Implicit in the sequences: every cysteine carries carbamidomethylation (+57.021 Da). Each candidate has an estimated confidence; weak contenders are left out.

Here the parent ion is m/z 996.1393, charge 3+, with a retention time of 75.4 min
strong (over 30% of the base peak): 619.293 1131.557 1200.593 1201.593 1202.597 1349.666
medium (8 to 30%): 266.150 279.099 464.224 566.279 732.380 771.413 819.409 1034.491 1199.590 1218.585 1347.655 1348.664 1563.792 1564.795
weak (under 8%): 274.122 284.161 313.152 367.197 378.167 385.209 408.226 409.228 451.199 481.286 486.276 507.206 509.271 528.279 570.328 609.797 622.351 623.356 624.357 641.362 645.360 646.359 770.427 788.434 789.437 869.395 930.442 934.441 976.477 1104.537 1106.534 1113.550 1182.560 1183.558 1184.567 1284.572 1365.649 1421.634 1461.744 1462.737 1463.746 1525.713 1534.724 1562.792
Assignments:
ion	m/z
b2	279.099
int PSQ	313.152
b3	378.167
y4	451.199
int PASHA	464.224
b4	507.206
y11(2+)	566.279
y12(2+)	609.797
y6	619.293
y7	732.380
y8	819.409
y9-NH3	930.442
y10	1034.491
y11-H2O	1113.550
y11	1131.557
y22(2+)	1183.558
b21(2+)	1184.567
y12-H2O	1200.593
y12	1218.585
y13-H2O	1347.655
y13-H2O M+1	1348.664
y13	1365.649
b12	1421.634
b13	1534.724
Candidates, best first:
- YDVENCLANKVDLSFSPSQSLPASHAH - 99%
PTMs: only the fixed ones | Chemical formula: C129H196N36O44S | Explained intensity: 41%

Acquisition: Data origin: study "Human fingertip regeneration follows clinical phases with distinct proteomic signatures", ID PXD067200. Organism: Homo sapiens. Sample details: material: wound fluid; clinical group: fingertip amputation wound; treatment: silicone finger cap. The sample was digested using trypsin. MS/MS acquired on Q Exactive HF.